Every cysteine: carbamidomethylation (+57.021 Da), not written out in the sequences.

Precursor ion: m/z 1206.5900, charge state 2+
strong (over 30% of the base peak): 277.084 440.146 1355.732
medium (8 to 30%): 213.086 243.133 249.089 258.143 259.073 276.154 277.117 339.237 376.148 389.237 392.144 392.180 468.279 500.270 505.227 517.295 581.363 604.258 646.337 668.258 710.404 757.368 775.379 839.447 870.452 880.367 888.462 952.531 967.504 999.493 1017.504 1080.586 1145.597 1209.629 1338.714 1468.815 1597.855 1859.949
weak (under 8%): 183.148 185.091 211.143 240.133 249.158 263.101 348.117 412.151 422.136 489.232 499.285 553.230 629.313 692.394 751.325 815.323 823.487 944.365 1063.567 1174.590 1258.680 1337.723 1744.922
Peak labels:
276.15	y2 +EK
389.24	y3 +L
517.30	y4 +Q
646.34	y5 +E
775.38	y6 +E
888.46	y7 +L
1017.50	y8 +E
1145.60	y9 +K
1258.68	y10 +I
1355.73	y11 +P
1468.82	y12 +L
1597.86	y13 +E
1744.92	y14 +F
1859.95	y15 +D
277.08	b2 +M[Oxidation]E
440.15	b3 +Y
553.23	b4 +L
668.26	b5 +D
815.32	b6 +F
944.37	b7 +E
258.14	y2-18
499.29	y4-18
500.27	y4-17
629.31	y5-17
757.37	y6-18
870.45	y7-18
999.49	y8-18
1337.72	y11-18
1338.71	y11-17
213.09	b2-64
259.07	b2-18
376.15	b3-64
422.14	b3-18
489.23	b4-64
604.26	b5-64
751.33	b6-64
880.37	b7-64
249.09	a2
412.15	a3
1174.59	parent-64^2
183.15	LP-28 internal
211.14	LP internal
243.13	EL internal
263.10	DF internal
277.12	FE internal
339.24	PIK internal
392.14	DFE internal
392.18	YLD internal
468.28	PIKE internal
505.23	LDFE internal
581.36	PIKEL internal
710.40	PIKELE internal
Rank 1: M[Oxidation]EYLDFELPIKELEEQLEK [almost certain]
Formula: C109H170N22O37S
Calculated mass: 2411.1818 Da
Error: -6.8 ppm
From protein: Acetyl-coenzyme A carboxylase carboxyl transferase subunit alpha (accA, A5FNY7)
Protein positions: 1-19

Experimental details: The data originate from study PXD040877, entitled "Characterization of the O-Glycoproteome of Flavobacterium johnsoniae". The material is from Flavobacterium johnsoniae UW101. Sample conditions: strain: UW101; material: soluble fraction; extract: SDS-PAGE gel bands, trypsin digest. Protease for the digest: trypsin. Data acquired on Orbitrap Fusion Lumos.